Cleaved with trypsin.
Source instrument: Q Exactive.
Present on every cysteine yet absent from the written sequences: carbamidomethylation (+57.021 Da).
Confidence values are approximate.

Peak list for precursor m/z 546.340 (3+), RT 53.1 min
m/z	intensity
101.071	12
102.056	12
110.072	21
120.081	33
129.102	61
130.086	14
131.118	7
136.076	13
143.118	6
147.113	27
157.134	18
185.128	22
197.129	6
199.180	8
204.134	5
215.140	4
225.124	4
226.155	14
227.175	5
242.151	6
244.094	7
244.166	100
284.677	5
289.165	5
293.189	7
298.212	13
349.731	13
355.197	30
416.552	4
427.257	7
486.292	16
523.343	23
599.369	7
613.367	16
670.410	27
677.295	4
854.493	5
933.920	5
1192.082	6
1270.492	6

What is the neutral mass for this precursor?
1635.998 Da [(m/z − 1.00728) × 3].

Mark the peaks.
147.113 [y1 +K], 244.166 [y2 +P], 486.292 [y4 +LE], 670.410 [y6 +AI], 129.102 [b2 2+ +KK], 613.367 [b5 +NEI], 130.086 [y1-NH3], 226.155 [y2-H2O], 355.197 [y3-H2O], 157.134 [internal LA-CO], 185.128 [internal LA], 199.180 [internal IL-CO], 227.175 [internal IL], 242.151 [internal LQ], 244.094 [internal NE], 298.212 [internal LAI], 427.257 [internal AILE], 101.071 [immonium Q], 102.056 [immonium E]

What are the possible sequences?
- KKNEILQLAILEPK: 99%